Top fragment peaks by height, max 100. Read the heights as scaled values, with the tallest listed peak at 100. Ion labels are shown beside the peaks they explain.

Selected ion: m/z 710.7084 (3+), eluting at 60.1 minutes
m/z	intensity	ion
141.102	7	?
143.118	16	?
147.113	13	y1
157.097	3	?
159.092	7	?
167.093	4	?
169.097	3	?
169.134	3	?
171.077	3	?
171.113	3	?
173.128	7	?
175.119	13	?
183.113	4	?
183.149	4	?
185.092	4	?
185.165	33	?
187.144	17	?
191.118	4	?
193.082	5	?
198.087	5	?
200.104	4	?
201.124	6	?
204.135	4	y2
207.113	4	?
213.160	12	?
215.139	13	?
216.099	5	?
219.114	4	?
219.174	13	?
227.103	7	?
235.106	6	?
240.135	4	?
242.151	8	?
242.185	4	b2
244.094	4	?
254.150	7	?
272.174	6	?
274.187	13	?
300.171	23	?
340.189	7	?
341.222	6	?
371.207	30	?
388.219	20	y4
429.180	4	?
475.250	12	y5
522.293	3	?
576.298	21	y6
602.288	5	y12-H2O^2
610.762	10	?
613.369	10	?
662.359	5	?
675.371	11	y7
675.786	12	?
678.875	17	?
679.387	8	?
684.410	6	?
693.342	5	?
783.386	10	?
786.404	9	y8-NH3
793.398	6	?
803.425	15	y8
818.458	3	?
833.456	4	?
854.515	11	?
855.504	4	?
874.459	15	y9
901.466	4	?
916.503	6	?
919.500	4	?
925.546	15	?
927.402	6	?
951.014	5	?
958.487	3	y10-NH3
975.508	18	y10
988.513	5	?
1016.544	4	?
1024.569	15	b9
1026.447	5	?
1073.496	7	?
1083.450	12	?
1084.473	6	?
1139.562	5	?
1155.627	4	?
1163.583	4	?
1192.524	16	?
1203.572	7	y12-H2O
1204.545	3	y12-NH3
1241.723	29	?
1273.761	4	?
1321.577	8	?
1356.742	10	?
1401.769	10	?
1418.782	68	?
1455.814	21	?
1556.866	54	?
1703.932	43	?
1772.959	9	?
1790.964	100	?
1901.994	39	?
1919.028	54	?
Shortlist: {"KIPEISIQDMTAQVTSPSGK": "99%"}
Chemical formula: C91H156N24O32S
Theoretical neutral mass: 2129.1038 Da
Precursor mass error: -0.2 ppm
Explained intensity: 15%
Protein: Filamin-A (FLNA, P21333)
Measured neutral mass: 2129.103 Da
Termini: one end was not made by the enzyme
Residues whose order the peaks leave open: K1-I2, P3-D9, P17-S18

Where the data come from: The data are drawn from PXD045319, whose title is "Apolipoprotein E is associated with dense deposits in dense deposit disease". The biological material was derived from Homo sapiens. The study compares the glomerular proteome of two forms of C3 glomerulopathy, dense deposit disease and C3 glomerulonephritis, to explain why deposits appear dense only in dense deposit disease. Glomeruli were laser-microdissected from kidney biopsies of patient cases and controls and analysed by label-free LC-MS/MS. The peptides result from digestion with trypsin.